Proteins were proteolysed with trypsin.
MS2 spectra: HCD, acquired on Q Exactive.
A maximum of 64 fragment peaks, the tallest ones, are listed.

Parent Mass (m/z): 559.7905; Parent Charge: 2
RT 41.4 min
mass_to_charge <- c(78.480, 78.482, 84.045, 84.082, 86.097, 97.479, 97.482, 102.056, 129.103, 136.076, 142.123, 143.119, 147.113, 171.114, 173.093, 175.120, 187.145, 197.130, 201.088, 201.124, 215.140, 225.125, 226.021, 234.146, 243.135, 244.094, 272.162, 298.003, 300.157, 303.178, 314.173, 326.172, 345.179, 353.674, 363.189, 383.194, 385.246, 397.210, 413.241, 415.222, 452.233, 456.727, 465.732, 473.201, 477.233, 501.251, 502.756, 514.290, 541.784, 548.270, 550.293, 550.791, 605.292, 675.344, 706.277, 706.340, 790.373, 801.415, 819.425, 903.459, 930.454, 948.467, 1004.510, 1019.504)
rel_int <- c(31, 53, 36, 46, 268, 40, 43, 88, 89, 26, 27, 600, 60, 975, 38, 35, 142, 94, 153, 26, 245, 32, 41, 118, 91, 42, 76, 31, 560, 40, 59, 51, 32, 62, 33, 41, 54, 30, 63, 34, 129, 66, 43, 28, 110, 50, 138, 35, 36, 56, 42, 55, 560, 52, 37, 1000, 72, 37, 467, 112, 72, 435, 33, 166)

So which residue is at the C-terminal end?
It is lysine (K).

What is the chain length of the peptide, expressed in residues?
It contains 10 residues.

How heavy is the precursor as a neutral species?
M = (m/z − 1.00728) × 2 = 1117.566 Da.

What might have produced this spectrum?
VAQ(deam)LQQSESK
Reliability: 0.99
Also possible: none

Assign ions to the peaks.
84.05 Imm-E-H2O
84.08 Imm-K-NH3
86.10 Imm-L/I
102.06 Imm-E
129.10 y1-H2O
143.12 a2
147.11 y1
171.11 b2
173.09 internal AQ(deam)-CO
201.09 internal AQ(deam)
215.14 internal Q(deam)L-CO
234.15 y2
243.14 internal Q(deam)L
272.16 a3
300.16 b3
314.17 internal AQ(deam)L
345.18 y3-H2O
353.67 y6 2+
363.19 y3
385.25 a4
413.24 b4
465.73 y8-H2O 2+
473.20 internal QQSE
501.25 y9-H2O 2+
550.79 prec-H2O 2+
706.34 y6
801.42 y7-H2O
819.43 y7
930.45 y8-H2O
948.47 y8
1019.50 y9

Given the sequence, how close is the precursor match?
With a calculated m/z of 559.7880, the error comes to +4.4 ppm.

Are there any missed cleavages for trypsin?
It has none.

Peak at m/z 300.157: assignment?
The signal at m/z 300.157 corresponds to b3, namely the first 3 residues (VAQ), charge 1+.